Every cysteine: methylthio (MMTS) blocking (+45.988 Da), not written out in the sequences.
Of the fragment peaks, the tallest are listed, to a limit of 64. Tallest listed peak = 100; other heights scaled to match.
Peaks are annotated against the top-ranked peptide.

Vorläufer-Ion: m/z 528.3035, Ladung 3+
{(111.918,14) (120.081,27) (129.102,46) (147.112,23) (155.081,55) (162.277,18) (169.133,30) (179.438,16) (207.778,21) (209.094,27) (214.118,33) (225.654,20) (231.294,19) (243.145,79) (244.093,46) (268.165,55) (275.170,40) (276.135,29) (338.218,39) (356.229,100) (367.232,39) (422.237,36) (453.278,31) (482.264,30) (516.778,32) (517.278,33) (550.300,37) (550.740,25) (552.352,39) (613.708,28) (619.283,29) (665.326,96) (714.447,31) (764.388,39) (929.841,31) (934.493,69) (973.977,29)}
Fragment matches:
y1	147.11
y2	275.17
y3	422.24
y4	550.30
y5	665.33
y6	764.39
y8	934.49
b2	243.15
b3	356.23
b4	453.28
b5	552.35
y1-H2O	129.10
b3-H2O	338.22
b5-NH3++	268.17
int(PG)	155.08
int(DQ)	244.09
int(QF)	276.14
int(VPGL)	367.23
Imm-F	120.08
Candidate: NKIPVPGLVDQFQK [99%]
Molecular formula: C73H119N19O20
Cleavages seen: 11 of 13
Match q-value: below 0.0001

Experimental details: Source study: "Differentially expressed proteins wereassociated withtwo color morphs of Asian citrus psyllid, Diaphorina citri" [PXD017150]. Organism of origin: Diaphorina citri. Cleavage enzyme: trypsin. Analysis was carried out on Q Exactive.